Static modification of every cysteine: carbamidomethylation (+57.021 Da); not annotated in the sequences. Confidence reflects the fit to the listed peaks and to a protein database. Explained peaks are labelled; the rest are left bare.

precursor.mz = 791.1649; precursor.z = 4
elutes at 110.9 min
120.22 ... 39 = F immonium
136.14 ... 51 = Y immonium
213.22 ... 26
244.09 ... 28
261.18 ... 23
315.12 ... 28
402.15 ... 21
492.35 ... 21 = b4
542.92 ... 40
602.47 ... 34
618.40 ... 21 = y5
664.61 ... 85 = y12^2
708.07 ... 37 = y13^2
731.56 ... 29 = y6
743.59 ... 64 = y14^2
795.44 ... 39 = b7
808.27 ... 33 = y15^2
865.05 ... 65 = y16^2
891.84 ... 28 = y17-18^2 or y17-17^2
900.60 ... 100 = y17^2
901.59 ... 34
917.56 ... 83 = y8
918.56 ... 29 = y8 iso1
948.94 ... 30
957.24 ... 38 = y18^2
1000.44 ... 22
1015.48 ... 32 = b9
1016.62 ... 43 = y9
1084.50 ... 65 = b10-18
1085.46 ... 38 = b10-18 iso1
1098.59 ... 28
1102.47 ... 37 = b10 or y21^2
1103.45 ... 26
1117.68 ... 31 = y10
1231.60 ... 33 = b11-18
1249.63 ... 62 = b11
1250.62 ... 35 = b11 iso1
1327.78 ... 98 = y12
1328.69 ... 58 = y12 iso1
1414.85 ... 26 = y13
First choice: LHLQSTDYGSFLANEASPLTVSVIDDKLK [0.99]
Elemental formula: C141H225N35O47; Calculated mass: 3160.6292 Da; Bond coverage: 15 of 28; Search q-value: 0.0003; Source protein: V-type proton ATPase subunit d 1 (atp6v0d1, Q6PGV1); Residues: 46-74; Taxon: Danio rerio; Stretches of unproven order: L1-Q4, S5-D7, Y8-G9, S10-F11, P18-L19, S22-V23, D25-K29

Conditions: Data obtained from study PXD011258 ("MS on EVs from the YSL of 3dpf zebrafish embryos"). Species of origin: Danio rerio. Sample conditions: material: extracellular vesicles. The digesting enzyme was trypsin. Acquired on LTQ Orbitrap with HCD. Fragments were measured at unit resolution, so match them within 0.5 m/z.